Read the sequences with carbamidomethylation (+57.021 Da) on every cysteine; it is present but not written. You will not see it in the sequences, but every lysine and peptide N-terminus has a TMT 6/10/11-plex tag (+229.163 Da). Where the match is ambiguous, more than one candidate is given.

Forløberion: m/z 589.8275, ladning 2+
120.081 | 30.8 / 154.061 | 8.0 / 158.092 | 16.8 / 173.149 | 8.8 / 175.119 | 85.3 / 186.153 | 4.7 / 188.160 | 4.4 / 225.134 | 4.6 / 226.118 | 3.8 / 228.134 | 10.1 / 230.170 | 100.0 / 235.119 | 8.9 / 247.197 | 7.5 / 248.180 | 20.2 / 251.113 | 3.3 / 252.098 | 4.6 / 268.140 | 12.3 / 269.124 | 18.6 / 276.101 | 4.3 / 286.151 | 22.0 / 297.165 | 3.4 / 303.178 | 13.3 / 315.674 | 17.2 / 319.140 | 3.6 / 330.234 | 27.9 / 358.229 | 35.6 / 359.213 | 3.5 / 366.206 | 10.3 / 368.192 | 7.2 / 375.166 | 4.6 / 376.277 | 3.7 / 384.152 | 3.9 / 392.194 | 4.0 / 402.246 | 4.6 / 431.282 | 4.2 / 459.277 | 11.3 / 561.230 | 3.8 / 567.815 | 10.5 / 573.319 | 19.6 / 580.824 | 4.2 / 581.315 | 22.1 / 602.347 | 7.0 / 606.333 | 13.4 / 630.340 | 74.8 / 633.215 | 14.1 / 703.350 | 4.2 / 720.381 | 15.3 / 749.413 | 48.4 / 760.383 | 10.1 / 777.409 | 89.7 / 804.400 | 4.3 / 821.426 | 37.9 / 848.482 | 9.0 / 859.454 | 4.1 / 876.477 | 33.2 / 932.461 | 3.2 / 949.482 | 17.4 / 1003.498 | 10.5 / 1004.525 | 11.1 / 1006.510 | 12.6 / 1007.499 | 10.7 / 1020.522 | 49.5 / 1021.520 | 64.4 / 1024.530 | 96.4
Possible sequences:
- QTNGFVQR	confident
PTMs: only the fixed ones
Calculated monoisotopic mass: 1177.6407 Da
Matched intensity: 62%
Cleavages seen: 7 of 7
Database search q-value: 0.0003
Neutral mass: 1177.640 Da
Peak annotations:
120.081 | 30.8 "F immonium" / 154.061 | 8.0 "?" / 158.092 | 16.8 "y1-NH3" / 173.149 | 8.8 "?" / 175.119 | 85.3 "y1" / 186.153 | 4.7 "?" / 188.160 | 4.4 "?" / 225.134 | 4.6 "?" / 226.118 | 3.8 "?" / 228.134 | 10.1 "VQ internal" / 230.170 | 100.0 "intact tag" / 235.119 | 8.9 "?" / 247.197 | 7.5 "?" / 248.180 | 20.2 "?" / 251.113 | 3.3 "?" / 252.098 | 4.6 "?" / 268.140 | 12.3 "?" / 269.124 | 18.6 "?" / 276.101 | 4.3 "?" / 286.151 | 22.0 "y2-NH3" / 297.165 | 3.4 "?" / 303.178 | 13.3 "y2" / 315.674 | 17.2 "?" / 319.140 | 3.6 "NGF internal" / 330.234 | 27.9 "a1" / 358.229 | 35.6 "b1" / 359.213 | 3.5 "?" / 366.206 | 10.3 "?" / 368.192 | 7.2 "?" / 375.166 | 4.6 "?" / 376.277 | 3.7 "?" / 384.152 | 3.9 "?" / 392.194 | 4.0 "?" / 402.246 | 4.6 "y3" / 431.282 | 4.2 "a2" / 459.277 | 11.3 "b2" / 561.230 | 3.8 "?" / 567.815 | 10.5 "?" / 573.319 | 19.6 "b3" / 580.824 | 4.2 "prec-H2O^2" / 581.315 | 22.1 "prec-NH3^2" / 602.347 | 7.0 "a4" / 606.333 | 13.4 "y5" / 630.340 | 74.8 "b4" / 633.215 | 14.1 "?" / 703.350 | 4.2 "y6-NH3" / 720.381 | 15.3 "y6" / 749.413 | 48.4 "a5" / 760.383 | 10.1 "b5-NH3" / 777.409 | 89.7 "b5" / 804.400 | 4.3 "y7-NH3" / 821.426 | 37.9 "y7" / 848.482 | 9.0 "a6" / 859.454 | 4.1 "b6-NH3" / 876.477 | 33.2 "b6" / 932.461 | 3.2 "?" / 949.482 | 17.4 "?" / 1003.498 | 10.5 "?" / 1004.525 | 11.1 "?" / 1006.510 | 12.6 "?" / 1007.499 | 10.7 "?" / 1020.522 | 49.5 "?" / 1021.520 | 64.4 "?" / 1024.530 | 96.4 "?"

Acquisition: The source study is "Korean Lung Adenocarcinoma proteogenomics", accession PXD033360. The sample originates from Homo sapiens. Conditions of this sample: material: lung tissue; clinical group: never-smoker lung adenocarcinoma without EGFR or ALK alteration; extract: tryptic peptides, high-pH reversed-phase fraction, global proteome; fraction: 10. Digest: trypsin. Spectra from Q Exactive, fragmentation method HCD.